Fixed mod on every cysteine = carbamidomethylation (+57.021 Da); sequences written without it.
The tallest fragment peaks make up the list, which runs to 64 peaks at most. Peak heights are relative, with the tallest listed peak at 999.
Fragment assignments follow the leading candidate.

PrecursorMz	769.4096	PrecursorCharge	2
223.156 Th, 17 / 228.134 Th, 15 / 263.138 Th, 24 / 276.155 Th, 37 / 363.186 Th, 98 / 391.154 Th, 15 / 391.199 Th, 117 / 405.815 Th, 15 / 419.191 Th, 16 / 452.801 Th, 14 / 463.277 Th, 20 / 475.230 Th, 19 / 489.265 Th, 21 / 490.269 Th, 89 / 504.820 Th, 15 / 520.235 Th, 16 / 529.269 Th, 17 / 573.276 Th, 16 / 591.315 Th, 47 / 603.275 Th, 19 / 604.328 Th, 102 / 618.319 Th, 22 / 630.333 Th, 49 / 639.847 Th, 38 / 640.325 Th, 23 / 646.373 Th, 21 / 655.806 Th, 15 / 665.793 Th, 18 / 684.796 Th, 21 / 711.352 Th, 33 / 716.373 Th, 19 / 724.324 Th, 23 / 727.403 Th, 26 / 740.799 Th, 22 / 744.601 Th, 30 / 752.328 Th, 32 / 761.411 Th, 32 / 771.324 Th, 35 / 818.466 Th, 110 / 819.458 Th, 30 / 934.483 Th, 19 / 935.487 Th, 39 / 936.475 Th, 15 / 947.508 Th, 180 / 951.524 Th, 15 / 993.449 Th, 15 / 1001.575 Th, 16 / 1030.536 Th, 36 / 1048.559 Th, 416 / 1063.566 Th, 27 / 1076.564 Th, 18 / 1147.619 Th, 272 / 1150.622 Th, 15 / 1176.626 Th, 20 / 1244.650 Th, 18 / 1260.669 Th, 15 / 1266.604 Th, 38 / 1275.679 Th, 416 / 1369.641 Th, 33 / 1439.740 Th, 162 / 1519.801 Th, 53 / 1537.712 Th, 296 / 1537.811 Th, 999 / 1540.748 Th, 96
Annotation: 276.155 is y2, 363.186 is y3, 604.328 is y5, 818.466 is y6, 947.508 is y7, 1048.559 is y8, 1147.619 is y9, 1275.679 is y10, 263.138 is b2, 391.199 is b3, 490.269 is b4, 591.315 is b5, 934.483 is b7, 1030.536 is y8-H2O, 711.352 is y11-NH3²⁺, 1244.650 is b10-H2O, 1537.811 is precursor, 228.134 is internal QV
Top candidate: VYQVTEK[+86.0368]QISEK, fairly confident, 90%
Modifications: hydroxyisobutyrylation on K7
Elemental formula: C68H112N16O24
Monoisotopic mass: 1536.8035 Da
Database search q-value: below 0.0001
Protein: Transport and Golgi organization protein 1 homolog (Mia3, Q8BI84)
Position in protein: 1235-1246
Neutral mass: 1536.805 Da
Stretches of unproven order: V1-Y2, Q8-I9, E11-K12

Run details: Taxon: Mus musculus. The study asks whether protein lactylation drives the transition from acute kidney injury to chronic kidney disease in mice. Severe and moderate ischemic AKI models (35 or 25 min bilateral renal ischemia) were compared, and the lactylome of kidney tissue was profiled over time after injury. Conditions of this sample: material: kidney. Peptides were produced with trypsin as the protease. Mass spectrometer: timsTOF Pro. Charge deconvolution was applied to those fragments whose charge was readable.